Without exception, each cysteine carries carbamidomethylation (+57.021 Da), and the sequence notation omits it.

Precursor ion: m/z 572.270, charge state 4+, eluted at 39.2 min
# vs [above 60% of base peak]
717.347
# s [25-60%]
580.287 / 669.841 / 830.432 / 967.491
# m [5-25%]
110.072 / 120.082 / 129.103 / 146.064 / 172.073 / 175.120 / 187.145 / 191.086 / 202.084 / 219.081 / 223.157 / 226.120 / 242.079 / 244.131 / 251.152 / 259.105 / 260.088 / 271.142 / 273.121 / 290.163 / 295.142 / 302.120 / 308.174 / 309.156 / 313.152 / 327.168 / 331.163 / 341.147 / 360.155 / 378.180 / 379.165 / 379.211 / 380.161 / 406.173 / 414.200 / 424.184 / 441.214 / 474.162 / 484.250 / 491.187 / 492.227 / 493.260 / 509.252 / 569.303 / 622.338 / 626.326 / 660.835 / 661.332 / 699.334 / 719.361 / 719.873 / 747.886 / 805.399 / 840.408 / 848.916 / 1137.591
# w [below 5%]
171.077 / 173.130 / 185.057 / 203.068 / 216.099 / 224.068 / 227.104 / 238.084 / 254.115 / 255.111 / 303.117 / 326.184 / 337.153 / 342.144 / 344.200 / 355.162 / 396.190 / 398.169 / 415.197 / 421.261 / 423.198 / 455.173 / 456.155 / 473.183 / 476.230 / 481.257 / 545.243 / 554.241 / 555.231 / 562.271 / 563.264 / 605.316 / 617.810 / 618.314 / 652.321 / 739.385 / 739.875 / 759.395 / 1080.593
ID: MSTNGVSN(deam)GVSNGLHLHSNGFR (good, 90%)
Calculated monoisotopic mass: 2285.0607 Da
Bonds covered: 15 of 21
Explained peaks: 175.120 is y1 | 379.211 is y3 | 493.260 is y4 | 580.287 is y5 | 717.347 is y6 | 830.432 is y7 | 967.491 is y8 | 484.250 is y8++ | 1137.591 is y10 | 569.303 is y10++ | 626.326 is y11++ | 669.841 is y12++ | 747.886 is y14++ | 805.399 is y15++ | 848.916 is y16++ | 618.314 is y18+++ | 219.081 is b2 | 476.230 is y4-NH3 | 562.271 is y5-H2O | 563.264 is y5-NH3 | 699.334 is y6-H2O | 617.810 is y11-NH3++ | 660.835 is y12-H2O++ | 661.332 is y12-NH3++ | 840.408 is y16-NH3++ | 302.120 is b3-H2O | 473.183 is b5-H2O | 191.086 is a2 | 172.073 is internal-NG | 185.057 is internal-SN(deam)-H2O | 202.084 is internal-SN | 203.068 is internal-SN(deam) | 216.099 is internal-TN | 223.157 is internal-LH-CO | 226.120 is internal-GVS-H2O | 242.079 is internal-SN(deam)G-H2O | 244.131 is internal-GVS | 251.152 is internal-LH | 255.111 is internal-TNG-H2O | 259.105 is internal-SNG | 260.088 is internal-SN(deam)G | 271.142 is internal-NGV | 273.121 is internal-TNG | 308.174 is internal-GLH | 360.155 is internal-STNG | 406.173 is internal-SNGF | 421.261 is internal-GLHL | 110.072 is immonium H | 120.082 is immonium F

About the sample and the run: Organism(s): Homo sapiens. The protein sample was treated with trypsin for digestion. Fragmentation was done with HCD.